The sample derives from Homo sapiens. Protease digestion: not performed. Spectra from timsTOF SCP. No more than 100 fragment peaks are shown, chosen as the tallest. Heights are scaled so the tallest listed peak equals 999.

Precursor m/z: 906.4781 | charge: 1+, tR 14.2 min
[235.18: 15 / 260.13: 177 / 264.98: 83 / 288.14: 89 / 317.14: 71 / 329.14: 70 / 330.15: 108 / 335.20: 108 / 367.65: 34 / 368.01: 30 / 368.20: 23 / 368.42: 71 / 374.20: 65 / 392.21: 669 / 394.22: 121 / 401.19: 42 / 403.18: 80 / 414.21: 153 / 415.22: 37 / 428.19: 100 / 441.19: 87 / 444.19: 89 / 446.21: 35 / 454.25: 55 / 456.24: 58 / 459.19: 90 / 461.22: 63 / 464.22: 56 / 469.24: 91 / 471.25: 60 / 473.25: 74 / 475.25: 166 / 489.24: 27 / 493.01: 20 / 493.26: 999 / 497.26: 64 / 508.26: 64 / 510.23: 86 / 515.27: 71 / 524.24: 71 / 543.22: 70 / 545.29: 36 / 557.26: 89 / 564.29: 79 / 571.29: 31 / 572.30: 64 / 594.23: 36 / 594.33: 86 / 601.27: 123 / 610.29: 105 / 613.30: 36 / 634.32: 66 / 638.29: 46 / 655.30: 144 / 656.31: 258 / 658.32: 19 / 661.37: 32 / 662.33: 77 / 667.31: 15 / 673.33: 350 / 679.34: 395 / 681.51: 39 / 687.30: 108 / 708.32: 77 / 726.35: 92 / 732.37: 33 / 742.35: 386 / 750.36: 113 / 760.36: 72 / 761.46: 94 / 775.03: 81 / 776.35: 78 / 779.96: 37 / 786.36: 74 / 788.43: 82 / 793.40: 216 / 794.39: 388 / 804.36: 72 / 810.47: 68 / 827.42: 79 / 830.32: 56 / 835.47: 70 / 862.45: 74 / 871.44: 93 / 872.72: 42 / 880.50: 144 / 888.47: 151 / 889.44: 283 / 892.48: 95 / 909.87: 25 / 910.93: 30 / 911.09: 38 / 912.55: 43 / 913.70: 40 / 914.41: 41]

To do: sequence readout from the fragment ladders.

The 1+ precursor ion, m/z 906.4781, has neutral mass 905.471 Da.

From a start of water plus a proton (19.018), the y ions read from the C-terminal end:
y? 335.20: +316.18 = a gap of unknown composition
y? 392.21: +57.01 = G
y? 493.26: +101.05 = T
y? 679.34: +186.08 = W
Gap between the last y ion and the whole peptide (MH+): 227.14 = a gap that may be A + R, or L/I + N, or Q + V (this step gives no order)

Take a proton (1.007) as the start and read the b series from the N-terminus:
b? 414.21: +413.20 = a gap of unknown composition
b? 515.27: +101.06 = T
b? 572.30: +57.03 = G
b? 673.33: +101.03 = T
b? 760.36: +87.03 = S
Difference between MH+ less water and the last b ion: 128.11 = K

Result: {227.14}WTGTSK, incomplete where a mass is shown.

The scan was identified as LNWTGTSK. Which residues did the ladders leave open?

227.14: LN, 227.127 by calculation
Whole peptide: calculated 905.461 Da, measured 905.471.

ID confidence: 0.99
Matched peaks:
ion	m/z
int WT	288.14
y3	335.20
y4-H2O	374.20
y4	392.21
b3	414.21
b3 M+1	415.22
int WTGT	446.21
y5-H2O	475.25
y5	493.26
b4-H2O	497.26
b4	515.27
b5	572.30
b6-NH3	656.31
y6-NH3	662.33
b6	673.33
y6	679.34
a7	732.37
b7-H2O	742.35
b7	760.36
y7-NH3	776.35
y7	793.40
parent-H2O	888.47
parent-NH3	889.44